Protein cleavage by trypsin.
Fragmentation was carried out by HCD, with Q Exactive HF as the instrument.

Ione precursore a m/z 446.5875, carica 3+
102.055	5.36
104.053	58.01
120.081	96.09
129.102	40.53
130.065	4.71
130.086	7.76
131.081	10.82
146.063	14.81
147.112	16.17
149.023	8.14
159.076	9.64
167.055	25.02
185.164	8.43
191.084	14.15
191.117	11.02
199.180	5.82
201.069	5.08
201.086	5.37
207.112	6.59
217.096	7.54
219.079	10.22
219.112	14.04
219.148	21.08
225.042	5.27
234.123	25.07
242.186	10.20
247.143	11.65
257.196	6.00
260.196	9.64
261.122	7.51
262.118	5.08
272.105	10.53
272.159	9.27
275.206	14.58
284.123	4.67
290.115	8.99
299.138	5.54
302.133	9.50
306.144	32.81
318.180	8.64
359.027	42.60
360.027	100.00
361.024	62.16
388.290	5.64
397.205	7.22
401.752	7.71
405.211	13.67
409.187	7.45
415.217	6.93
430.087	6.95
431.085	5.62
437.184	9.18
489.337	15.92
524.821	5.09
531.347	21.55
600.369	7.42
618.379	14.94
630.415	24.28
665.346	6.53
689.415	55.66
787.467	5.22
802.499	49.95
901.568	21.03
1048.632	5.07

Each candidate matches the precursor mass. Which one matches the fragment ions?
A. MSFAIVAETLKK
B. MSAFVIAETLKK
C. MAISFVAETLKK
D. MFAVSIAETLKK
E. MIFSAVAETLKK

MSAFVIAETLKK, labeled B.

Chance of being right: 99%
Labelled peaks:
y1	147.112
y2	275.206
y3	388.290
y4	489.337
y5	618.379
y6	689.415
y7	802.499
y7^2	401.752
y8	901.568
y9	1048.632
y9^2	524.821
b2	219.079
b3	290.115
b4	437.184
y1-H2O	129.102
y1-NH3	130.086
y2-H2O	257.196
y5-H2O	600.369
b2-H2O	201.069
b3-H2O	272.105
a2	191.084
a3	262.118
a4	409.187
internal SA-CO	131.081
internal SA	159.076
internal AF-CO	191.117
internal AE	201.086
internal AF	219.112
internal FV-CO	219.148
internal LK	242.186
internal FV	247.143
internal AET-H2O	284.123
internal AET	302.133
internal SAF	306.144
internal AFV	318.180
internal SAFV	405.211
internal IAET	415.217
imm(E)	102.055
imm(M)	104.053
imm(F)	120.081